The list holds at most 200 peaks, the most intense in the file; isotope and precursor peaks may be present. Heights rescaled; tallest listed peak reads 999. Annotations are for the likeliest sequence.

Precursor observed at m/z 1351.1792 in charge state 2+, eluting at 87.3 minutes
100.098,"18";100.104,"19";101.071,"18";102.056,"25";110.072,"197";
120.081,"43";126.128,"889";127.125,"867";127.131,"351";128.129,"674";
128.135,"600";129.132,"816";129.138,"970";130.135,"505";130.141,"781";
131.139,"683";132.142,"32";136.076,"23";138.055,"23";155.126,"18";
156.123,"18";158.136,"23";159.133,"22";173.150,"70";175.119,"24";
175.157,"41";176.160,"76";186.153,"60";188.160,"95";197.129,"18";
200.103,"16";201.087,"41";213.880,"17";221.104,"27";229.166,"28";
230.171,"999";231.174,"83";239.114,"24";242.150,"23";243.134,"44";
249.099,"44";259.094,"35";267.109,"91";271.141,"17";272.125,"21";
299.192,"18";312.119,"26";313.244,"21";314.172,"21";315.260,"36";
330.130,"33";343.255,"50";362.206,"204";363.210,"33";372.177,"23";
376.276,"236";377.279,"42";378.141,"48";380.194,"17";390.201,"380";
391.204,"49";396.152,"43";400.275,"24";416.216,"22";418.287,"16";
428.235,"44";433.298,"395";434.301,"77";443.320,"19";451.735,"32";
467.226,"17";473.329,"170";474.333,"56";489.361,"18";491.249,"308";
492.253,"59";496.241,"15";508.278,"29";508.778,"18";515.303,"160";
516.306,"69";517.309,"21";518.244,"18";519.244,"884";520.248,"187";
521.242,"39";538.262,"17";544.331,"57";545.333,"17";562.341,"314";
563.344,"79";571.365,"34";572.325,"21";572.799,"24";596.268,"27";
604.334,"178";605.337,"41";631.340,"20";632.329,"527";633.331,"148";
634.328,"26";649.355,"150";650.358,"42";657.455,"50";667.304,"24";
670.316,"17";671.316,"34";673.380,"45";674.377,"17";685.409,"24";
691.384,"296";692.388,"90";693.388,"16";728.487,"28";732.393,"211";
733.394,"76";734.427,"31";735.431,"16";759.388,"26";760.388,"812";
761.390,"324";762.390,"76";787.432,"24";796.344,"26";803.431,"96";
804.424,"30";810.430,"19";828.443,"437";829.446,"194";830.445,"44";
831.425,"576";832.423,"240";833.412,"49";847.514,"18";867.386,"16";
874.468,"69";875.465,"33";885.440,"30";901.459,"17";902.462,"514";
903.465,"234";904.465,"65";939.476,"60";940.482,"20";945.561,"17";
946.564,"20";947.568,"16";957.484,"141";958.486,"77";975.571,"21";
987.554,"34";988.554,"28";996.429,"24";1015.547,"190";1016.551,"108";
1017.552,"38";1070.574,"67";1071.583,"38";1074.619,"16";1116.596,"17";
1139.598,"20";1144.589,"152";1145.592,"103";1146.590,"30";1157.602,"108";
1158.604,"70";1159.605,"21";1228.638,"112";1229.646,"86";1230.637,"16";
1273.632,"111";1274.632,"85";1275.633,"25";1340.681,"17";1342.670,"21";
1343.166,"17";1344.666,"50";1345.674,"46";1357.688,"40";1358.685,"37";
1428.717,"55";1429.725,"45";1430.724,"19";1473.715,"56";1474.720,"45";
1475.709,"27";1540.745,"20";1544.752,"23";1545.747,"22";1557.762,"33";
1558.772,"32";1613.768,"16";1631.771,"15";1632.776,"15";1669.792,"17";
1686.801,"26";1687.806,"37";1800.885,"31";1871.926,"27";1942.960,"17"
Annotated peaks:
m/z 101.071: Q immonium
m/z 102.056: E immonium
m/z 110.072: H immonium
m/z 126.128: tag reporter
m/z 127.125: tag reporter
m/z 127.131: tag reporter
m/z 128.129: tag reporter
m/z 128.135: tag reporter
m/z 129.132: tag reporter
m/z 129.138: tag reporter
m/z 130.135: tag reporter
m/z 130.141: tag reporter
m/z 131.139: tag reporter
m/z 132.142: tag reporter 13C
m/z 200.103: int(QA)
m/z 201.087: int(EA)
m/z 230.171: intact tag
m/z 231.174: intact tag 13C
m/z 239.114: int(EH-CO)
m/z 242.150: int(LQ)
m/z 243.134: int(EL)
m/z 249.099: int(EH-H2O)
m/z 259.094: int(EE)
m/z 267.109: int(EH)
m/z 271.141: int(QAA)
m/z 272.125: int(AEA)
m/z 312.119: int(EEA-H2O)
m/z 314.172: int(ALE)
m/z 330.130: int(EEA)
m/z 362.206: a1
m/z 363.210: a1 13C
m/z 372.177: int(LEE)
m/z 376.276: y1
m/z 377.279: y1 13C
m/z 378.141: int(EHE-H2O)
m/z 380.194: int(LEH)
m/z 390.201: b1
m/z 391.204: b1 13C
m/z 396.152: int(EHE)
m/z 433.298: y2
m/z 434.301: y2 13C
m/z 467.226: int(SLEH)
m/z 491.249: a2
m/z 492.253: a2 13C
m/z 519.244: b2
m/z 520.248: b2 13C
m/z 544.331: y3-H2O
m/z 545.333: y3-H2O 13C
m/z 562.341: y3
m/z 563.344: y3 13C
m/z 604.334: a3
m/z 605.337: a3 13C
m/z 632.329: b3
m/z 633.331: b3 13C
m/z 634.328: b3 13C2
m/z 673.380: y4-H2O
m/z 674.377: y4-H2O 13C
m/z 691.384: y4
m/z 692.388: y4 13C
m/z 693.388: y4 13C2
m/z 732.393: a4
m/z 733.394: a4 13C
m/z 760.388: b4
m/z 761.390: b4 13C
m/z 762.390: b4 13C2
m/z 803.431: a5
m/z 810.430: y5-H2O
m/z 828.443: y5
m/z 829.446: y5 13C
m/z 830.445: y5 13C2
m/z 831.425: b5
m/z 832.423: b5 13C
m/z 874.468: a6
m/z 875.465: a6 13C
m/z 885.440: b6-NH3
m/z 902.462: b6
m/z 903.465: b6 13C
m/z 904.465: b6 13C2
m/z 939.476: y6-H2O
m/z 940.482: y6-H2O 13C
m/z 957.484: y6
m/z 958.486: y6 13C
m/z 987.554: a7
m/z 988.554: a7 13C
m/z 1015.547: b7
m/z 1016.551: b7 13C
m/z 1017.552: b7 13C2
m/z 1070.574: y7
m/z 1071.583: y7 13C
m/z 1116.596: a8
m/z 1139.598: y8-H2O
m/z 1144.589: b8
m/z 1145.592: b8 13C
m/z 1146.590: b8 13C2
m/z 1157.602: y8
m/z 1158.604: y8 13C
m/z 1159.605: y8 13C2
m/z 1228.638: y9
m/z 1229.646: y9 13C
m/z 1273.632: b9
m/z 1274.632: b9 13C
m/z 1275.633: b9 13C2
m/z 1342.670: precursor-NH3 2+
m/z 1343.166: precursor-NH3 2+ 13C
m/z 1344.666: b10
m/z 1345.674: b10 13C
m/z 1357.688: y10
m/z 1358.685: y10 13C
m/z 1428.717: y11
m/z 1429.725: y11 13C
m/z 1430.724: y11 13C2
m/z 1473.715: b11
m/z 1474.720: b11 13C
m/z 1540.745: y12-NH3
m/z 1544.752: b12
m/z 1545.747: b12 13C
m/z 1557.762: y12
m/z 1558.772: y12 13C
m/z 1613.768: b13-H2O
m/z 1631.771: b13
m/z 1632.776: b13 13C
m/z 1669.792: y13-NH3
m/z 1686.801: y13
m/z 1687.806: y13 13C
Proposed peptide: [TMT6plex]-C[Carbamidomethyl]ELQAALEEAEASLEHEEGK[TMT6plex]
Chance of being right: 0.50
Lower-ranked matches: [TMT6plex]-C[Carbamidomethyl]EIQAALEEAEASLEHEEGK[TMT6plex] 0.50
Neutral mass: 2700.344 Da

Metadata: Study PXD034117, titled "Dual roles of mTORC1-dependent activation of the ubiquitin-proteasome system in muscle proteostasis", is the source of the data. Taxon: Mus musculus. The sample: material: skeletal muscle. The sample was digested using trypsin. Spectra were acquired on Q Exactive HF.